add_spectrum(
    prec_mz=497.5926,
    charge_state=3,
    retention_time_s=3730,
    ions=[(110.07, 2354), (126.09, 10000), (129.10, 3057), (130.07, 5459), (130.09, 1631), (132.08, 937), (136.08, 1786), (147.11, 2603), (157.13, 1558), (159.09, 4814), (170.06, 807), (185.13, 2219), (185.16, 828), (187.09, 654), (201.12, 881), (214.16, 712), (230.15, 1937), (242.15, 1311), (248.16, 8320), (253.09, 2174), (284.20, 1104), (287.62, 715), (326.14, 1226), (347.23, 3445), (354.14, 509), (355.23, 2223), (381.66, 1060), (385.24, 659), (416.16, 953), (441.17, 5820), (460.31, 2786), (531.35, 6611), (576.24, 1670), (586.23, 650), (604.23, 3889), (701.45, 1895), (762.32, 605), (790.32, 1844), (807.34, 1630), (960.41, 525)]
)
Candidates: {"STHDYWK(+42.01)ALVTK": 0.99}
Mods: acetylation on K7; Molecular formula: C69H103N17O20; Calculated mass: 1489.7565 Da; Protein match: Inorganic pyrophosphatase (Ppa1, Q9D819)
Fragment annotation:
147.11 y1 +K
248.16 y2 +T
347.23 y3 +V
460.31 y4 +L
531.35 y5 +A
701.45 y6 +K(+42.01)
326.14 b3 +STH
441.17 b4 +D
604.23 b5 +Y
790.32 b6 +W
960.41 b7 +K(+42.01)
129.10 y1-H2O
130.09 y1-NH3
230.15 y2-H2O
586.23 b5-H2O
576.24 a5
762.32 a6
157.13 int AL-CO
185.13 int AL
201.12 int VT
214.16 int K(+42.01)A-CO
242.15 int K(+42.01)A
253.09 int HD
284.20 int ALV
354.14 int THD
355.23 int K(+42.01)AL
385.24 int ALVT
416.16 int HDY
110.07 imm. H
126.09 imm. K(ac)-NH3
136.08 imm. Y
159.09 imm. W

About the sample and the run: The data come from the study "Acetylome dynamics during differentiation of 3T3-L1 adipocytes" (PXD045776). Source organism: Mus musculus. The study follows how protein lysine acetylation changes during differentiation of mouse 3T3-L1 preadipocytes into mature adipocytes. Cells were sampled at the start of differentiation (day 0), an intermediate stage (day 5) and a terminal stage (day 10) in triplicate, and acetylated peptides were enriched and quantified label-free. The sample: strain: 3T3-L1; material: differentiating adipocyte cells; extract: acetyl-lysine peptide immunoaffinity enrichment. The enzyme used for digestion was trypsin. Spectra were acquired on Q Exactive HF.